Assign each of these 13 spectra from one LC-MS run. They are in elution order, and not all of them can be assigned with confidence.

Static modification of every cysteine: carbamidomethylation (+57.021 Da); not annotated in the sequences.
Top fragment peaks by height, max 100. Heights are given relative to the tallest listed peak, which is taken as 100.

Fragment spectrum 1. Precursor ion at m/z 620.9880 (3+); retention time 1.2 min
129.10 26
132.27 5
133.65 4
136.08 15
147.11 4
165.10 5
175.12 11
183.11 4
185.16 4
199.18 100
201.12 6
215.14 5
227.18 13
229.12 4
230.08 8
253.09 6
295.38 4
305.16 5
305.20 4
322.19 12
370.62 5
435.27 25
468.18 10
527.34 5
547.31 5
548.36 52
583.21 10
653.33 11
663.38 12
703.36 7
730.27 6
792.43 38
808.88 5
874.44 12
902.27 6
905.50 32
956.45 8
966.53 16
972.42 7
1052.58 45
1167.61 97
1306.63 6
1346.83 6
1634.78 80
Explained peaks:
175.12  y1
322.19  y2
435.27  y3
548.36  y4
663.38  y5
792.43  y6
905.50  y7
1052.58  y8
1167.61  y9
703.36  y11(2+)
1634.78  y13
874.44  y14(2+)
227.18  b2
956.45  b8
305.16  y2-NH3
199.18  a2
201.12  internal DL-CO
229.12  internal DL
230.08  internal NN[Deamidated]
253.09  internal HD
468.18  internal NN[Deamidated]TH
Candidate: LLNN[Deamidated]THDFLEDLIFR (tentative); alternatively LLN[Deamidated]NTHDFLEDLIFR (tentative)
The site of the modification is ambiguous.

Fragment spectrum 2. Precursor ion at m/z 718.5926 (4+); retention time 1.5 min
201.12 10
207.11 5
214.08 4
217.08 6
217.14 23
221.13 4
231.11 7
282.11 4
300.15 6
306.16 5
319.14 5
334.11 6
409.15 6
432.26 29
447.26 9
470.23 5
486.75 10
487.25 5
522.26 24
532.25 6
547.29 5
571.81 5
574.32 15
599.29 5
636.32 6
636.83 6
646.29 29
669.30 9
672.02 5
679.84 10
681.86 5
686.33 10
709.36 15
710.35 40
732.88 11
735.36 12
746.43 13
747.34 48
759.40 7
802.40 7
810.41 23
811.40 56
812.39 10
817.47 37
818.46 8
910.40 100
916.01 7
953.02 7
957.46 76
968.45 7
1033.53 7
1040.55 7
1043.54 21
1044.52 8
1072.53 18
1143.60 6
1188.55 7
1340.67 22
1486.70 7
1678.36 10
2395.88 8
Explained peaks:
432.26  y4
547.29  y5
710.35  y6
811.40  y7
1072.53  y9
486.75  b9(2+)
1043.54  b10
522.26  b10(2+)
571.81  b11(2+)
636.32  b12(2+)
679.84  b13(2+)
957.46  b17(2+)
1340.67  b13-H2O
409.15  internal FM[Oxidation]N
636.83  b12(2+) 13C
Candidate: VAIAHHLDDAVESFFM[Oxidation]NFTYN[Deamidated]GSLR (fairly confident)

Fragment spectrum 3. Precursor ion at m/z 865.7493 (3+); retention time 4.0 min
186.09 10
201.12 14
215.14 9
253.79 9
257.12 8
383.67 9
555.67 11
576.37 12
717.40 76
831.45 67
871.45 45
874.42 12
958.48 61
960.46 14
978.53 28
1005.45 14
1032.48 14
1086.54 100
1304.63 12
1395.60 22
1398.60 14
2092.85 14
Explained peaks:
871.45  y6
958.48  y7
1086.54  y8
186.09  b2
1032.48  b9
Candidate: NALRETDTMDTFIQSSWYFLR with an M+1 precursor (fairly confident)

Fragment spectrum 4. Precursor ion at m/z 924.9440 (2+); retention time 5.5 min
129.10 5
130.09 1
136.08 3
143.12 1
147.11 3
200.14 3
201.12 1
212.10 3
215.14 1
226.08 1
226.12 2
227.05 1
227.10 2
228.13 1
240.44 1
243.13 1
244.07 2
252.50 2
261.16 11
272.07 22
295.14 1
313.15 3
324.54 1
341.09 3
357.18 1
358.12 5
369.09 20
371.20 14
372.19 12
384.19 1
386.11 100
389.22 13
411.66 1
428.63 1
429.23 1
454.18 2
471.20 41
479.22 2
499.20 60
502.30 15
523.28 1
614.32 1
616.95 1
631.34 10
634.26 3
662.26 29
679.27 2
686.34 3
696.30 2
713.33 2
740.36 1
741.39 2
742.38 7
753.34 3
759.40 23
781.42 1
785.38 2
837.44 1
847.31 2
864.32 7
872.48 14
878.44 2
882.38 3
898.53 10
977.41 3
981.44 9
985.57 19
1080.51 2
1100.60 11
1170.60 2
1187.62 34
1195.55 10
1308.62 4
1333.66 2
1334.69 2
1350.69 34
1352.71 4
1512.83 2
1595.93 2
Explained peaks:
147.11  y1
261.16  y2
389.22  y3
502.30  y4
631.34  y5
759.40  y6
872.48  y7
985.57  y8
1100.60  y9
1187.62  y10
1350.69  y11
272.07  b2
386.11  b3
499.20  b4
662.26  b5
864.32  b7
977.41  b8
129.10  y1-H2O
130.09  y1-NH3
371.20  y3-H2O
372.19  y3-NH3
614.32  y5-NH3
741.39  y6-H2O
742.38  y6-NH3
1170.60  y10-NH3
1333.66  y11-NH3
369.09  b3-NH3
244.07  a2
358.12  a3
471.20  a4
200.14  internal NL-CO
215.14  internal EI-CO
226.08  internal Q[Ammonia-loss]N
228.13  internal NL
243.13  internal EI
429.23  internal SDLI
136.08  immonium Y
Candidate: CQ[Ammonia-loss]NLYSDLIQEIQNK (tentative); alternatively CQN[Ammonia-loss]LYSDLIQEIQNK (doubtful)
The site of the modification is ambiguous.

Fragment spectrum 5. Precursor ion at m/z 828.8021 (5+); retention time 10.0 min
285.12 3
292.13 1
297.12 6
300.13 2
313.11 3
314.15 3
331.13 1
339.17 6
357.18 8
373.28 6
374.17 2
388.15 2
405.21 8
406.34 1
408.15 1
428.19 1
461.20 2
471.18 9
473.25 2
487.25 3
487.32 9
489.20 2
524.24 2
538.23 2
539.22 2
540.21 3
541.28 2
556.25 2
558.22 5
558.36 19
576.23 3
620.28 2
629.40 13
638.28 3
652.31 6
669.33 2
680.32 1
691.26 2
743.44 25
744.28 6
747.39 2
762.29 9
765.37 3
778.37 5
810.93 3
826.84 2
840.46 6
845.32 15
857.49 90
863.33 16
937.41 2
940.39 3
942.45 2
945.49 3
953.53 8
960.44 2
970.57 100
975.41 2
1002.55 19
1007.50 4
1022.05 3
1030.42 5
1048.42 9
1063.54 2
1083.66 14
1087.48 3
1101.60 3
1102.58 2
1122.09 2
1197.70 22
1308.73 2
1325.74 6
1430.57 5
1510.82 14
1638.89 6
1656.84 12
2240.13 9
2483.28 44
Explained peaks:
373.28  y3
487.32  y4
558.36  y5
629.40  y6
743.44  y7
857.49  y8
970.57  y9
1083.66  y10
1197.70  y11
1325.74  y12
1510.82  y14
1638.89  y15
1022.05  y18(2+)
331.13  b4
388.15  b5
489.20  b6
576.23  b7
691.26  b8
762.29  b9
863.33  b10
1048.42  b12
840.46  y8-NH3
953.53  y9-NH3
1308.73  y12-NH3
313.11  b4-H2O
471.18  b6-H2O
558.22  b7-H2O
744.28  b9-H2O
845.32  b10-H2O
1030.42  b12-H2O
1430.57  b16-H2O
461.20  a6
292.13  internal QY
300.13  internal GQN
314.15  internal QGQ
374.17  internal SQSA
405.21  internal IQY
428.19  internal QNGQ
Candidate: N[Deamidated]GASGTSDATGQNGQTYSQSAIQYLQGQQNILNNAANLLK (confident)

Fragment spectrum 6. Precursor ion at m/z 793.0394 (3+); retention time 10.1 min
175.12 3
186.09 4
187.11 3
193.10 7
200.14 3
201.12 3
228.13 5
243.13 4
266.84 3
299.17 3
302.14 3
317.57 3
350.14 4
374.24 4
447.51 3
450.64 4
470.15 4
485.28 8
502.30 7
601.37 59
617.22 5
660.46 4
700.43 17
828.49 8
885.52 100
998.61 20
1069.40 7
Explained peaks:
374.24  y3
502.30  y4
601.37  y5
700.43  y6
828.49  y7
885.52  y8
998.61  y9
485.28  y4-NH3
470.15  b5-H2O
617.22  b6-H2O
1069.40  b10-H2O
186.09  internal GQ
200.14  internal QV-CO
228.13  internal QV
243.13  internal EL
299.17  internal LGQ
350.14  internal GYE
Candidate: EEDGGFM[Oxidation]TFGYELGQVVQQVK (fairly confident)

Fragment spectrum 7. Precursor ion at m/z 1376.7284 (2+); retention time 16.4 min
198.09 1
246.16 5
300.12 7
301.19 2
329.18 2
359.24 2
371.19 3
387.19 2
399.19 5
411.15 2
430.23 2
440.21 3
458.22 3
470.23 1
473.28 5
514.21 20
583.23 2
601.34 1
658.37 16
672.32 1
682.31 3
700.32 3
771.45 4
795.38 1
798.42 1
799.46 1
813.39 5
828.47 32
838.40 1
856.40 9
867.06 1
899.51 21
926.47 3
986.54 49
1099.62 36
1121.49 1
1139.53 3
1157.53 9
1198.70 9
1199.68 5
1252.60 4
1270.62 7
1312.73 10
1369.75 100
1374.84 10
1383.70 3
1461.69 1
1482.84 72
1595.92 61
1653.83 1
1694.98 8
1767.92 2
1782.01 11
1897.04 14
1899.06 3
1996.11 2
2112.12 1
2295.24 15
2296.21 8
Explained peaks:
246.16  y2
359.24  y3
473.28  y4
601.34  y5
658.37  y6
771.45  y7
828.47  y8
899.51  y9
986.54  y10
1099.62  y11
1198.70  y12
1312.73  y13
1369.75  y14
1482.84  y15
1595.92  y16
1694.98  y17
1782.01  y18
1897.04  y19
1996.11  y20
2295.24  y23
329.18  b4
458.22  b5
856.40  b9
1157.53  b12
1270.62  b13
1383.70  b14
1653.83  b17
198.09  b3-H2O
440.21  b5-H2O
838.40  b9-H2O
1139.53  b12-H2O
1252.60  b13-H2O
301.19  a4
430.23  a5
300.12  internal PSD
387.19  internal SGLE
399.19  internal PSDV
514.21  internal PSDVD
Candidate: ASGLEPSDVDSVILGNVLSAGLGQNIAR (confident)

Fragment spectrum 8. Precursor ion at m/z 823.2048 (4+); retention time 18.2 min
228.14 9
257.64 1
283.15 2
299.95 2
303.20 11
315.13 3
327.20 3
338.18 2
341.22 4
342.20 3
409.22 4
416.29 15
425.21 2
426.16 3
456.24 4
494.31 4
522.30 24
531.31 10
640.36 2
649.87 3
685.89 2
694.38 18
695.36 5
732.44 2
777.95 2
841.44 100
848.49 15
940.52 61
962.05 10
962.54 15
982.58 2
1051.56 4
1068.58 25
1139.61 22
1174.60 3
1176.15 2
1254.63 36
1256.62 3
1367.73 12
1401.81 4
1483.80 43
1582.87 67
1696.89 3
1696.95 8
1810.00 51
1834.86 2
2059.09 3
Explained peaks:
303.20  y3
416.29  y4
531.31  y5
694.38  y6
841.44  y7
940.52  y8
1068.58  y9
1139.61  y10
1254.63  y11
1367.73  y12
1051.56  y9-NH3
228.14  internal LN
327.20  internal NVL
338.18  internal HLS
426.16  internal FYD
Candidate: IAPHIPIHLSTQANVLNTLDAQVFYDLGVK with an M+2 precursor (leaning); alternatively IAPHIPIHLSTQANVLN[Deamidated]TLDAQVFYDLGVK with an M+1 precursor (doubtful)
Deamidation and a 13C precursor both add about 1 Da.

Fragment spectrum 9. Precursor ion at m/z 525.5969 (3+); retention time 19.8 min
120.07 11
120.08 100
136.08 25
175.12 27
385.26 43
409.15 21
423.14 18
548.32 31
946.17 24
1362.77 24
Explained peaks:
175.12  y1
385.26  y3
548.32  y4
409.15  b3
120.08  immonium F
136.08  immonium Y
Candidate: M[Oxidation]NFLEDLFYPLR with an M+1 precursor (fairly confident)

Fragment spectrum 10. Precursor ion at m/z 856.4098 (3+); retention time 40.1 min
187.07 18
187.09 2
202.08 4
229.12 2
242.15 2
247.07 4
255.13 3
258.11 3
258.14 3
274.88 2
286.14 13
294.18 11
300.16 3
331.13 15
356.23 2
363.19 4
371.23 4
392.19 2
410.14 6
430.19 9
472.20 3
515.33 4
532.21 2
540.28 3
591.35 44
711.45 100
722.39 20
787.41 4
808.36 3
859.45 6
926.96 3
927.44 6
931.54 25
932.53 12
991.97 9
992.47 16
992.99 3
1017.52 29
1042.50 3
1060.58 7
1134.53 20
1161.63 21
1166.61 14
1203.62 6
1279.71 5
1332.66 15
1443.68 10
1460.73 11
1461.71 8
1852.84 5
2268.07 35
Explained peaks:
294.18  y2
591.35  y5
722.39  y6
859.45  y7
1017.52  y9
1203.62  y11
1332.66  y12
1460.73  y13
787.41  y14(2+)
991.97  y17(2+)
2268.07  y20
1134.53  y20(2+)
187.07  b2
300.16  b3
472.20  b5
1443.68  y13-NH3
229.12  internal LN[Deamidated]
242.15  internal LQ
247.07  internal MD
258.11  internal QE
258.14  internal VGT
286.14  internal LN[Deamidated]G
410.14  internal MDY
992.47  y17(2+) 13C
Candidate: DALN[Deamidated]GIMDYLQESVGTHMPSIFK (confident)

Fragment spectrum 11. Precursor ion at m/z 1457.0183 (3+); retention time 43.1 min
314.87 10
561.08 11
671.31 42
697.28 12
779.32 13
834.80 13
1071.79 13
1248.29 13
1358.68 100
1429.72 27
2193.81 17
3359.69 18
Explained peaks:
671.31  y5
1358.68  y12
1429.72  y13
Candidate: KLEEYGAM[Oxidation]EYSVVIN[Deamidated]ASASDSAAMQYLAPYSGVAIGEYFR with an M+1 precursor (tentative); alternatively KLEEYGAM[Oxidation]EYSVVINASASDSAAMQ[Deamidated]YLAPYSGVAIGEYFR with an M+1 precursor (doubtful)

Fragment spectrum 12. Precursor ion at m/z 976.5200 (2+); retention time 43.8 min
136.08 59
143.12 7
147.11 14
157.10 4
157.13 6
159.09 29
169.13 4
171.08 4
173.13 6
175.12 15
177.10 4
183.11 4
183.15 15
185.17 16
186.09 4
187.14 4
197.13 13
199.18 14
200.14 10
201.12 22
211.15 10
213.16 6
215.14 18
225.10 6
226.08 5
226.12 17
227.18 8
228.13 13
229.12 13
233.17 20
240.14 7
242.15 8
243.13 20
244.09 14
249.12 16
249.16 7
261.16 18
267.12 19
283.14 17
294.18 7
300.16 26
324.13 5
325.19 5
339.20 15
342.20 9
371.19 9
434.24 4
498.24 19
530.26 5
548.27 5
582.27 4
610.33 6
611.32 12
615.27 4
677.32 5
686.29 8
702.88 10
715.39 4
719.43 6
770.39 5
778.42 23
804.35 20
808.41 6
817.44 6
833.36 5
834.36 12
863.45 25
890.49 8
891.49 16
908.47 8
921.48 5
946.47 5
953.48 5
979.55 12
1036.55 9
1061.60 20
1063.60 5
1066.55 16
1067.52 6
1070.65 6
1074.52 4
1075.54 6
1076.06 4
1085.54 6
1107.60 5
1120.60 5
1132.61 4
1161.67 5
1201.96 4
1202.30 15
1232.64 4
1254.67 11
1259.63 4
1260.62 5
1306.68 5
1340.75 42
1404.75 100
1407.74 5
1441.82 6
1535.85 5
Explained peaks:
147.11  y1
294.18  y2
498.24  y4
611.32  y5
953.48  y8
1066.55  y9
1404.75  y12
702.88  y12(2+)
300.16  b3
548.27  b5
434.24  y4-CH4SO
1340.75  y12-CH4SO
530.26  b5-H2O
Candidate: ADLFTPQLINEVIGM[Oxidation]FK (fairly confident)

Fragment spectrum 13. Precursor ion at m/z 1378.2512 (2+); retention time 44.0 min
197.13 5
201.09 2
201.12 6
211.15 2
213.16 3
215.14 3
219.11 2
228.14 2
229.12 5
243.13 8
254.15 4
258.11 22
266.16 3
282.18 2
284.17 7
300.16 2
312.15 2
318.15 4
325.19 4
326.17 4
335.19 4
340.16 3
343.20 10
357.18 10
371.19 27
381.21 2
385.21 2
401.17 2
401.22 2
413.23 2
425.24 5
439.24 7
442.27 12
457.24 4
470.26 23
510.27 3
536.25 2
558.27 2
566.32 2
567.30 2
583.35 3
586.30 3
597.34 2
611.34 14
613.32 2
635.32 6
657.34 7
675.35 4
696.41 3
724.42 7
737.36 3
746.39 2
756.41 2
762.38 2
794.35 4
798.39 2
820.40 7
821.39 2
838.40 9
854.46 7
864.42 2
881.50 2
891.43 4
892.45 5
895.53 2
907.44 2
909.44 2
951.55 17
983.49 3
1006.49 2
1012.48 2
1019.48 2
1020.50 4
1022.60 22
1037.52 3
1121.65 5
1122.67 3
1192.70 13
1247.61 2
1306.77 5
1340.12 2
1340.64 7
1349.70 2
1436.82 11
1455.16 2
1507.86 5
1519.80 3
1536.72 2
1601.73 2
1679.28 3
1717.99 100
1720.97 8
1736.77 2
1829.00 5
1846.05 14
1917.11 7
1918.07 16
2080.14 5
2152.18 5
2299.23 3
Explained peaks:
335.19  y3
611.34  y5
724.42  y6
951.55  y9
1022.60  y10
1121.65  y11
1192.70  y12
1436.82  y14
1507.86  y15
1717.99  y17
1846.05  y18
1917.11  y19
2080.14  y20
457.24  b5
675.35  b7
838.40  b8
909.44  b9
1037.52  b10
1829.00  y18-NH3
340.16  b4-H2O
439.24  b5-H2O
586.30  b6-H2O
657.34  b7-H2O
820.40  b8-H2O
821.39  b8-NH3
891.43  b9-H2O
1019.48  b10-H2O
201.12  internal TV
211.15  internal PI
219.11  internal FA
228.14  internal VAG
282.18  internal PIA
597.34  internal PIAMLA
Candidate: GQATVFAYAQPIAMLAVAGGIIYLSTK with an M+1 precursor (confident)

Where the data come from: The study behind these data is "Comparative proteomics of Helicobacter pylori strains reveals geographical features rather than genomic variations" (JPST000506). Recorded for this sample: organism: Helicobacter pylori. Digestion: trypsin.